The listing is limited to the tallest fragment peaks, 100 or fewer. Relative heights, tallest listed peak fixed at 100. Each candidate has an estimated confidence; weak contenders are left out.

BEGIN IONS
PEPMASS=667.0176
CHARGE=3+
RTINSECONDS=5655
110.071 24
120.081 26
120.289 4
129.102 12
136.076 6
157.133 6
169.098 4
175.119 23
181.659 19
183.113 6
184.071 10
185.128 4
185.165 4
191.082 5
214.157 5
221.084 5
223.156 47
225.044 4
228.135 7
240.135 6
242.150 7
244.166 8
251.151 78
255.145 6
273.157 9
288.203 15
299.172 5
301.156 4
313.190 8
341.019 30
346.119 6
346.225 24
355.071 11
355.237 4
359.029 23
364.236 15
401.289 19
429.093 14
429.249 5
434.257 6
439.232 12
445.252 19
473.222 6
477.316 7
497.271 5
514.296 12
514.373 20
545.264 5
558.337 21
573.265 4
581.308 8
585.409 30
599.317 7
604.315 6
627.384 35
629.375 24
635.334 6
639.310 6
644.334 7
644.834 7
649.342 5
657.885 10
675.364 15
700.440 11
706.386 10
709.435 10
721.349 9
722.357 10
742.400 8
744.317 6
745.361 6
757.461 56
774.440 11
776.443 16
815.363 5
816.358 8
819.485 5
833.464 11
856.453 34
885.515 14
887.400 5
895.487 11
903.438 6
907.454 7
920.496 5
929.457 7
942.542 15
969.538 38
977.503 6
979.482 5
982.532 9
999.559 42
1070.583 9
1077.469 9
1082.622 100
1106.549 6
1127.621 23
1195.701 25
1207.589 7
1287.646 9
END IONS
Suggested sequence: GSGVGVAALC[Carbamidomethyl]GAGGQGDALILR (confident, 99%)
Modifications: carbamidomethylation on C10 | Molecular formula: C83H143N27O28S | Precursor mass error: -0.3 ppm | Share of listed intensity explained: 30% | Bond coverage: 15 of 21 | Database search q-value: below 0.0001 | Species: Mycobacterium tuberculosis | Precursor neutral mass: 1998.031 Da
Peaks accounted for: y7 at 757.461; y10 at 999.559; y5 at 585.409; y1 at 175.119; y12 at 1127.621; y4 at 514.373; y3 at 401.289; y9 at 942.542; y2 at 288.203; y8 at 885.515; b6-H2O at 439.232; y6 at 700.440; b3-H2O at 184.071; y11 at 1070.583; y10-NH3 at 982.532; y13 at 1287.646; a4 at 273.157; internal GVGV at 313.190; b8-H2O at 581.308; internal VAA at 242.150; internal GVA at 228.135; y13^2+ iso1 at 644.834; b11 at 929.457; y13^2+ at 644.334; b8 at 599.317; y8-H2O^2+ at 434.257; internal C[Carbamidomethyl]GAG at 346.119; y13-H2O^2+ at 635.334; internal GVAA at 299.172; internal VAAL at 355.237; b4 at 301.156
Apparently also in the isolation window: HLLINDLPIER (2+), giving b2 at 251.151; b3 at 364.236; y5 at 627.384; b6 at 706.386; y7 at 856.453; y8 at 969.538; y9 at 1082.622; y10 at 1195.701

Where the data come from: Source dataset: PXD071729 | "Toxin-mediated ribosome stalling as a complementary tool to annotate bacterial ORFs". The sample was taken from Mycobacterium tuberculosis H37Rv. The peptides come from proteins digested with trypsin. Measured on Orbitrap Eclipse.